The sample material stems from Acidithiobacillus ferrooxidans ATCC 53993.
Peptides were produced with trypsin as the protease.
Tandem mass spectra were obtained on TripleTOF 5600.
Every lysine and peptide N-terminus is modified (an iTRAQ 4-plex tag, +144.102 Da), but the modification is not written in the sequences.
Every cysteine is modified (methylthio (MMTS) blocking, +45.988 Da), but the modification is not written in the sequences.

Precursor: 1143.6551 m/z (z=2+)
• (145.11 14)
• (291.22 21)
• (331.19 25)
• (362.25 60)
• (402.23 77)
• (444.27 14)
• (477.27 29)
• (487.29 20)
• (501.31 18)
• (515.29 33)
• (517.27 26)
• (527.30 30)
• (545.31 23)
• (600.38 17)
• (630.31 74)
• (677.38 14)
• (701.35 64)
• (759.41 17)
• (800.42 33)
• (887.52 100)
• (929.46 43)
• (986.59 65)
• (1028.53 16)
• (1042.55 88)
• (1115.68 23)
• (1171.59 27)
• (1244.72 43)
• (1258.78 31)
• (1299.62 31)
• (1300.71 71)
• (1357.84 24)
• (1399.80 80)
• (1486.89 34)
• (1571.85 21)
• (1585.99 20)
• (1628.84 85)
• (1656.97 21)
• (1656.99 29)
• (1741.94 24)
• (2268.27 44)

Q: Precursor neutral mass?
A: Mass (neutral) 2285.296 Da, computed as (m/z − 1.00728) × 2.

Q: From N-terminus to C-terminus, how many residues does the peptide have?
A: Length: 18 residues.

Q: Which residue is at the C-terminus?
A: Lysine (K).

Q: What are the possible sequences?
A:
- AEGIDAVEVKVPLSIDAK - secure, 99%

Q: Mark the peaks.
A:
ion	m/z
y1 +K	291.22
y2 +A	362.25
y3 +D	477.27
y5 +SI	677.38
y7 +PL	887.52
y8 +V	986.59
y9 +K	1258.78
y10 +V	1357.84
y11 +E	1486.89
y12 +V	1585.99
y13 +A	1656.99
b4	515.29
b5 +D	630.31
b6 +A	701.35
b7 +V	800.42
b8 +E	929.46
b9 +V	1028.53
b10 +K	1300.71
b11 +V	1399.80
a4	487.29
EVK internal	501.31
VEVK internal	600.38
tag ion	145.11

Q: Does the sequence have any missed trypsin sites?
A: The enzyme failed to cut after K10, giving a count of 1.

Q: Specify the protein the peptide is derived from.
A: Dihydrolipoamide acetyltransferase component of pyruvate dehydrogenase complex (DN052_11580, A0A2W1K2N6), residues 881 to 898; number of other genes with the same peptide: 1.

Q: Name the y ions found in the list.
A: y1, y2, y3, y5, y7, y8, y9, y10, y11, y12 and y13.